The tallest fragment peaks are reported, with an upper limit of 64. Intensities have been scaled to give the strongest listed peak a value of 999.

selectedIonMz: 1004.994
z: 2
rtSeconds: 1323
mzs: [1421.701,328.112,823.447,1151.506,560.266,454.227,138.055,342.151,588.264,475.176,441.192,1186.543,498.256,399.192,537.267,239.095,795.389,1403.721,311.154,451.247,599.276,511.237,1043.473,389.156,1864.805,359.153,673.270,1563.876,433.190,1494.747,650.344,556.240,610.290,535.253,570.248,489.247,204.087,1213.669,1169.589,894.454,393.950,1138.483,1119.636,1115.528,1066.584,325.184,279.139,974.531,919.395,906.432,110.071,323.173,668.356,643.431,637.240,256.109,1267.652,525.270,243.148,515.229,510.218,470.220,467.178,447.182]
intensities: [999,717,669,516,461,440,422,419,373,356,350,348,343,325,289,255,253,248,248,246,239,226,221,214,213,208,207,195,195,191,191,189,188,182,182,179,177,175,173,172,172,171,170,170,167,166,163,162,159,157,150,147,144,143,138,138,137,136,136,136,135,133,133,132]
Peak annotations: H immonium = 110.071, int. PVQ = 325.184, int. PDD = 328.112, b3-H2O = 342.151, int. QET = 359.153, int. PVQE = 454.227, b4 = 475.176, y10-NH3++ = 525.270, a5 = 560.266, b5-H2O = 570.248, b5 = 588.264, y5-NH3 = 610.290, int. PVQETL = 668.356, y7 = 823.447, y8 = 894.454, y10 = 1066.584, b11 = 1115.528, b12 = 1186.543, y12 = 1267.652, y14-H2O = 1403.721, y14 = 1421.701
Plausible peptides:
1. FPDDLPGSNTAAPVQETLH: 0.90
Modified residues: none; Molecular formula: C88H133N23O31; Cleavages seen: 6 of 18; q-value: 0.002; Taxon: Homo sapiens; Measured neutral mass: 2007.973 Da

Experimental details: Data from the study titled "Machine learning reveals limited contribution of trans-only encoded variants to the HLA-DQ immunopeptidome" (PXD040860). Sample species: Homo sapiens. Conditions of this sample: run type: fraction series; strain: IHW09013; material: HLA-homozygous B lymphoblastoid cells; medium: RPMI with 15% fetal bovine serum and sodium pyruvate; extract: HLA-DQ-bound peptides (SPVL3 antibody affinity eluate); fraction: RP-HPLC fraction 21. Take into account that no protease digestion was applied to these peptides. Mass spectrometer: TripleTOF 5600.